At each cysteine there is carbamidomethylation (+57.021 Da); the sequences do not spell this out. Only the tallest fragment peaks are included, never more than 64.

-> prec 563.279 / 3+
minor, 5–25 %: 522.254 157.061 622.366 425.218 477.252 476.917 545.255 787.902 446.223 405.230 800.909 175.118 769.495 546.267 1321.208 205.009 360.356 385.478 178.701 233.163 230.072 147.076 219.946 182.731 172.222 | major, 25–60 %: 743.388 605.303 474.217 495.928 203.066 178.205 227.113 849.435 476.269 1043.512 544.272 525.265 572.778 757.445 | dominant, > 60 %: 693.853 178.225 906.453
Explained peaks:
175.118	y1
203.066	b2
405.230	y3
425.218	y7^2
476.269	y4
495.928	y12^3
522.254	y9^2
544.272	b4
572.778	y10^2
605.303	y5
693.853	y11^2
743.388	y12^2
800.909	y13^2
849.435	y7
906.453	y8
1043.512	y9
Suggested sequence: SDVK[GG]THGPFEAVMR (near certain, 99%)
Modifications: a diglycine remnant of ubiquitin on K4
Elemental formula: C72H114N22O23S
Theoretical neutral mass: 1686.8148 Da
Explained intensity: 50%
Bond coverage: 11 of 13
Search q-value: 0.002
Precursor neutral mass: 1686.815 Da
Peptide ends: one end was not made by the enzyme

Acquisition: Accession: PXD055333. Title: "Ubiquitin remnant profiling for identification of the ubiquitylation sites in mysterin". The sample was obtained from Homo sapiens. The sample: strain: HEK293T; material: cells; genotype: mysterin wild type overexpression; extract: K-ε-GG ubiquitin remnant peptide enrichment. Digestion protease: trypsin. Spectra were acquired by HCD fragmentation; the instrument was Orbitrap Fusion Lumos.